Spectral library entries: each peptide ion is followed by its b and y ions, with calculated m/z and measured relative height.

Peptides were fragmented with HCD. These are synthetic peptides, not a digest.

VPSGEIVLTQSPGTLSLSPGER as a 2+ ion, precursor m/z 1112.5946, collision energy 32
175.119:12 [y1+]
458.236:86 [y4+]
470.225:28 [b5+]
545.268:23 [y5+]
583.309:88 [b6+]
658.352:8 [y6+]
682.377:31 [b7+]
745.384:14 [y7+]
795.461:9 [b8+]
858.468:12 [y8+]
1024.567:8 [b10+]
1063.060:26 [y21++]
1113.590:98 [y11+]
1200.622:76 [y12+]
1328.680:48 [y13+]
1429.728:100 [y14+]
1479.805:30 [b15+]
1542.812:92 [y15+]
1641.881:59 [y16+]
1754.965:16 [y17+]

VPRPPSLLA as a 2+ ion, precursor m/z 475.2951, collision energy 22
197.128:2 [b2+]
203.139:25 [y2+]
316.223:1 [y3+]
317.687:1 [b6++]
353.230:3 [b3+]
374.229:24 [b7++]
425.761:19 [y8++]
430.771:72 [b8++]
597.361:3 [y6+]
634.367:5 [b6+]
747.451:100 [b7+]
753.462:4 [y7+]
850.515:8 [y8+]
860.535:7 [b8+]

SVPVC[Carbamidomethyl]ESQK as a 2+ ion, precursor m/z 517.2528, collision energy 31
147.113:3 [y1+]
187.108:10 [b2+]
275.171:1 [y2+]
362.203:5 [y3+]
424.203:100 [y7++]
491.246:3 [y4+]
651.277:40 [y5+]
750.345:18 [y6+]
847.398:44 [y7+]

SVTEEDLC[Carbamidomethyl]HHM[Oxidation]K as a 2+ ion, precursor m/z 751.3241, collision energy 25
187.108:24 [b2+]
288.155:10 [b3+]
294.148:22 [y2+]
431.207:18 [y3+]
568.266:17 [y4+]
607.750:15 [y9++]
658.274:100 [y10++]
661.268:12 [b6+]
678.271:15 [b11++]
728.297:18 [y5+]
841.381:20 [y6+]
956.408:18 [y7+]
1071.441:14 [b9+]
1085.450:15 [y8+]
1208.500:16 [b10+]
1214.493:8 [y9+]
1315.541:18 [y10+]

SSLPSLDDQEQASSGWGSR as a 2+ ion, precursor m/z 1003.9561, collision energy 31
175.071:7 [b2+]
175.119:12 [y1+]
262.151:6 [y2+]
288.155:4 [b3+]
319.172:31 [y3+]
385.208:4 [b4+]
505.252:9 [y4+]
562.273:20 [y5+]
585.324:3 [b6+]
649.305:26 [y6+]
736.337:49 [y7+]
768.340:4 [y14++]
807.374:49 [y8+]
860.382:100 [y16++]
916.924:15 [y17++]
935.433:40 [y9+]
1064.476:38 [y10+]
1192.534:40 [y11+]
1307.561:38 [y12+]
1422.588:53 [y13+]
1535.672:14 [y14+]
1622.704:20 [y15+]
1719.757:34 [y16+]

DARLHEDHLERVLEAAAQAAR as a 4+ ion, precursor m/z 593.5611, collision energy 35
175.119:82 [y1+]
187.071:5 [b2+]
223.130:11 [y4++]
246.156:22 [y2+]
258.648:15 [y5++]
294.167:6 [y6++]
297.161:33 [b5++]
317.193:85 [y3+]
329.685:4 [y7++]
343.172:14 [b3+]
361.683:38 [b6++]
406.195:1 [b10+++]
419.196:80 [b7++]
445.252:91 [y4+]
456.257:9 [b4+]
458.229:24 [b11+++]
487.726:45 [b8++]
491.252:17 [b12+++]
512.286:59 [y14+++]
516.289:100 [y5+]
528.946:20 [b13+++]
544.268:9 [b9++]
550.629:28 [y15+++]
571.960:69 [b14+++]
578.333:16 [y11++]
587.326:49 [y6+]
595.639:64 [b15+++]
608.789:4 [b10++]
619.318:35 [b16+++]
639.329:5 [y17+++]
642.855:49 [y12++]
642.998:10 [b17+++]
658.363:30 [y7+]
677.024:3 [y18+++]
685.684:4 [b18+++]
686.839:5 [b11++]
699.397:74 [y13++]
709.363:2 [b19+++]
736.374:4 [b12++]
767.926:41 [y14++]
787.406:11 [y8+]
792.916:6 [b13++]
825.440:18 [y15++]
837.385:28 [b7+]
857.437:30 [b14++]
889.961:8 [y16++]
892.956:27 [b15++]
900.490:3 [y9+]
928.474:22 [b16++]
963.993:14 [b17++]
974.444:2 [b8+]
999.558:2 [y10+]
1028.022:2 [b18++]

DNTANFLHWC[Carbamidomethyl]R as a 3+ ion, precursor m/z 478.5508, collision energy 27
175.119:38 [y1+]
230.077:50 [b2+]
329.648:35 [y4++]
331.125:12 [b3+]
335.150:10 [y2+]
386.190:22 [y5++]
459.724:23 [y6++]
516.745:96 [y7++]
521.229:53 [y3+]
552.264:96 [y8++]
602.788:100 [y9++]
658.288:49 [y4+]
771.372:26 [y5+]
918.440:12 [y6+]
1032.483:6 [y7+]

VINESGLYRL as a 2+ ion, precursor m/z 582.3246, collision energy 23
132.102:1 [y1+]
213.160:32 [b2+]
288.203:4 [y2+]
327.203:10 [b3+]
451.266:5 [y3+]
456.245:7 [b4+]
476.248:13 [y8++]
516.777:9 [b9++]
532.790:6 [y9++]
543.277:3 [b5+]
564.350:4 [y4+]
621.372:17 [y5+]
708.404:33 [y6+]
713.383:2 [b7+]
837.446:17 [y7+]
951.489:100 [y8+]
1032.547:1 [b9+]
1064.573:5 [y9+]

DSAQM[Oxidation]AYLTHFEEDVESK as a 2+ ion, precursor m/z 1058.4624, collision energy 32
147.113:22 [y1+]
203.066:17 [b2+]
234.145:100 [y2+]
274.103:16 [b3+]
363.187:34 [y3+]
402.162:32 [b4+]
462.256:39 [y4+]
549.197:24 [b5+]
560.251:5 [y9++]
577.283:22 [y5+]
610.775:3 [y10++]
620.234:24 [b6+]
706.325:26 [y6+]
748.849:6 [y12++]
783.298:13 [b7+]
827.838:4 [b14++]
835.368:31 [y7+]
857.885:11 [y14++]
896.382:5 [b8+]
921.914:3 [y15++]
957.433:3 [y16++]
982.436:44 [y8+]
997.430:5 [b9+]
1000.949:6 [y17++]
1119.495:49 [y9+]
1134.488:10 [b10+]
1220.543:58 [y10+]
1281.557:6 [b11+]
1333.627:41 [y11+]
1410.599:6 [b12+]
1496.690:30 [y12+]
1567.728:23 [y13+]
1654.669:9 [b14+]
1714.763:3 [y14+]
1882.780:4 [b16+]

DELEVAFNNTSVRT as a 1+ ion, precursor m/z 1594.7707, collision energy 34
245.077:39 [b2+]
276.167:20 [y2+]
358.161:34 [b3+]
375.235:21 [y3+]
462.267:39 [y4+]
487.203:87 [b4+]
563.315:31 [y5+]
586.272:58 [b5+]
657.309:64 [b6+]
677.358:29 [y6+]
791.401:19 [y7+]
804.377:24 [b7+]
918.420:10 [b8+]
938.469:20 [y8+]
1009.506:16 [y9+]
1032.463:9 [b9+]
1108.575:98 [y10+]
1133.511:8 [b10+]
1237.617:8 [y11+]
1350.701:65 [y12+]
1475.713:27 [b13+]
1479.744:100 [y13+]

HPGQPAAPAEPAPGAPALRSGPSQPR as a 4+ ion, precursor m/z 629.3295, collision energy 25
175.119:1 [y1+]
235.119:3 [b2+]
259.130:1 [b5++]
292.140:1 [b3+]
294.648:3 [b6++]
330.167:4 [b7++]
378.693:7 [b8++]
389.219:1 [y11+++]
414.212:5 [b9++]
420.199:4 [b4+]
464.257:65 [y14+++]
478.733:14 [b10++]
487.936:2 [y15+++]
520.286:32 [y16+++]
527.259:8 [b11++]
562.778:6 [b12++]
583.325:9 [y11++]
588.289:4 [b6+]
611.304:1 [b13++]
618.844:1 [y12++]
619.331:15 [y19+++]
643.010:1 [y20+++]
647.355:7 [y13++]
659.326:34 [b7+]
675.333:1 [b15++]
695.881:100 [y14++]
731.400:9 [y15++]
779.926:65 [y16++]
827.416:8 [b9+]
844.447:4 [y17++]
879.966:2 [y18++]
928.492:4 [y19++]
956.458:24 [b10+]
1124.548:5 [b12+]

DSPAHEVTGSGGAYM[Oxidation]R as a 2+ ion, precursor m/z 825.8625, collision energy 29
175.119:9 [y1+]
203.066:1 [b2+]
300.119:4 [b3+]
322.154:3 [y2+]
371.156:8 [b4+]
485.218:4 [y3+]
508.215:44 [b5+]
556.255:2 [y4+]
583.757:1 [b13++]
613.276:3 [y5+]
637.258:65 [b6+]
640.788:75 [y12++]
670.298:13 [y6+]
676.307:6 [y13++]
724.833:100 [y14++]
736.326:71 [b7+]
757.330:10 [y7+]
768.349:70 [y15++]
814.351:39 [y8+]
837.374:15 [b8+]
894.395:4 [b9+]
915.399:70 [y9+]
981.427:4 [b10+]
1014.467:61 [y10+]
1038.449:2 [b11+]
1095.470:2 [b12+]
1143.510:56 [y11+]
1166.507:6 [b13+]
1280.569:17 [y12+]
1329.571:3 [b14+]
1351.606:8 [y13+]
1476.606:1 [b15+]

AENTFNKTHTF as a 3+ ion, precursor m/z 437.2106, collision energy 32
166.086:100 [y1+]
201.087:78 [b2+]
267.134:69 [y2+]
404.193:54 [y3+]
447.727:14 [y7++]
498.251:20 [y8++]
505.241:35 [y4+]
555.272:21 [y9++]
633.336:34 [y5+]
747.378:60 [y6+]
894.447:44 [y7+]
995.495:18 [y8+]